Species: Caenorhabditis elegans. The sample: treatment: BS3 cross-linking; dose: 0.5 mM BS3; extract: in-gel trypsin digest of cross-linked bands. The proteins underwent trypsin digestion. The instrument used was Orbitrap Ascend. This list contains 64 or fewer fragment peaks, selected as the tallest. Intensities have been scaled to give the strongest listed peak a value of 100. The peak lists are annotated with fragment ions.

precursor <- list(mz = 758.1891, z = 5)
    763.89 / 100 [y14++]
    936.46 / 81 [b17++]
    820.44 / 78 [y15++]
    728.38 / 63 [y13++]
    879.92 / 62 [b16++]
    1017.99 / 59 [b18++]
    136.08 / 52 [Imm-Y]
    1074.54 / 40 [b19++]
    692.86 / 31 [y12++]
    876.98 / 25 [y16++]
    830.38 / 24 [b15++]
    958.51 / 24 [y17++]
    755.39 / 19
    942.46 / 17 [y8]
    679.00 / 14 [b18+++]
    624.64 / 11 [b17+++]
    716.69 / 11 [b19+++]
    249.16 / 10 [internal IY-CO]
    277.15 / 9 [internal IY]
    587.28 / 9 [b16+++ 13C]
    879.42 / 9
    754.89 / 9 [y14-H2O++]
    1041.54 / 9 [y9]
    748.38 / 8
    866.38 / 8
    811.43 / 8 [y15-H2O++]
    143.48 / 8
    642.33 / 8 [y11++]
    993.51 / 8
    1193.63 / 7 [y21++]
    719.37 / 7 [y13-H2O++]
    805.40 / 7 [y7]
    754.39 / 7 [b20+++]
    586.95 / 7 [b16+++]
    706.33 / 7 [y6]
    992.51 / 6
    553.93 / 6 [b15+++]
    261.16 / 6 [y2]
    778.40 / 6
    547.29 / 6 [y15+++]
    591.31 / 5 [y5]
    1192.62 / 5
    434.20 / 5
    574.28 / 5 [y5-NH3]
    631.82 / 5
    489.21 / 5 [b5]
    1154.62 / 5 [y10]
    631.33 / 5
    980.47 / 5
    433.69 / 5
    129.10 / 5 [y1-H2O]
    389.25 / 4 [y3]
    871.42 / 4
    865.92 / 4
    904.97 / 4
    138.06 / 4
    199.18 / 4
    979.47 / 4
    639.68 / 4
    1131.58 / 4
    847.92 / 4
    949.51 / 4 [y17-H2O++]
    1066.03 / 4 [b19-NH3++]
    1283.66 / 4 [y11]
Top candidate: AM[+15.9949]NGVTEKDRPSVEEVIYLLAATELVHVDSDKNK (high, 99%)
Chemical formula: C163H268N44O57S | Precursor error: -1.4 ppm | Bond coverage: 19 of 33 | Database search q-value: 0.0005 | Taxon: Caenorhabditis elegans | Neutral mass: 3785.909 Da | Order not fixed by the main ion series: A1-V5, T6-V13, S30-D31, N33-K34